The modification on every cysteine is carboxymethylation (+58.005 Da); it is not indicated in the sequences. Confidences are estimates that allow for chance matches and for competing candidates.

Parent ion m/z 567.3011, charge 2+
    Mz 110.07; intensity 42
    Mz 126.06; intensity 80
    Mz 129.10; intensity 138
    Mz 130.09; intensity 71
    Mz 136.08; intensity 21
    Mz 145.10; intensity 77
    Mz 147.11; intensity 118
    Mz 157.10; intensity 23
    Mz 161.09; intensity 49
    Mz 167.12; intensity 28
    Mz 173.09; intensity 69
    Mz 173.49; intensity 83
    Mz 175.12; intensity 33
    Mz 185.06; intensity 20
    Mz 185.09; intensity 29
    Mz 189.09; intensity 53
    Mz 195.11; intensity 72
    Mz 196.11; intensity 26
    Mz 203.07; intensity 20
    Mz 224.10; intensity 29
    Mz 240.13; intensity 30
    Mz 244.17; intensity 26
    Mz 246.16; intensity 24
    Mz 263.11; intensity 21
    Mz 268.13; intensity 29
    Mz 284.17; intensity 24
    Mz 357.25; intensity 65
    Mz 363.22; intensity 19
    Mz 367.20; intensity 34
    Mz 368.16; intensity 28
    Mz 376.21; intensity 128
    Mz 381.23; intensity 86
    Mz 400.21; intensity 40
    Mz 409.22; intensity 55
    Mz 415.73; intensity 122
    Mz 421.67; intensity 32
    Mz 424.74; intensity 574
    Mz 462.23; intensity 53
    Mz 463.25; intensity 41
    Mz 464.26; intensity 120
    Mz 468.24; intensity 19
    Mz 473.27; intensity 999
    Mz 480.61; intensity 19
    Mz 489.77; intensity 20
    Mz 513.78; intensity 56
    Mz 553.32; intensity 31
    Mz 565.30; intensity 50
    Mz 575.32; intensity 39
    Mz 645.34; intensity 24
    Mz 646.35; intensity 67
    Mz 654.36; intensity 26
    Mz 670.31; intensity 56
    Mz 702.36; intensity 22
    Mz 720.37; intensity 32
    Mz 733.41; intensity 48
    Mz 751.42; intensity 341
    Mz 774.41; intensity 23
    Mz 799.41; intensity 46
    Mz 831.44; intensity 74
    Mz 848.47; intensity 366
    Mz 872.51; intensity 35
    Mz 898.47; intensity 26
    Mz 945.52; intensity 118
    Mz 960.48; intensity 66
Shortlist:
1. TSPPPTTAPHK | 99%
Chemical formula: C50H80N14O16 | Monoisotopic mass: 1132.5877 Da | Precursor error: -0.0 ppm | Explained intensity: 77% | Bond coverage: 8 of 10 | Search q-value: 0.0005 | Organism: Homo sapiens | Neutral mass: 1132.588 Da | Termini: one end was not made by the enzyme
Identified fragments: y1 +K at 147.11, y2 +H at 284.17, y3 +P at 381.23, y5 +TA at 553.32, y6 +T at 654.36, y7 +P at 751.42, y7^2 at 376.21, y8 +P at 848.47, y8^2 at 424.74, y9 +P at 945.52, y9^2 at 473.27, b2 +TS at 189.09, y1-H2O at 129.10, y1-NH3 at 130.09, y3-H2O at 363.22, y7-H2O at 733.41, y7-H2O^2 at 367.20, y8-NH3 at 831.44, y8-H2O^2 at 415.73, y9-H2O^2 at 464.26, b3-H2O at 268.13, b5-H2O at 462.23, a2 at 161.09, internal TA-CO at 145.10, internal SP-CO at 157.10, internal PP-CO at 167.12, internal TA at 173.09, internal SP at 185.09, internal PP at 195.11, internal PPPTTA at 565.30, imm(H) at 110.07

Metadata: Sample origin: Homo sapiens. Conditions of this sample: material: immortalized podocytes, streptavidin pulldown; treatment: BioID bait Rac1; genotype: wild type. Digestion: trypsin. Instrument of acquisition: Orbitrap Fusion.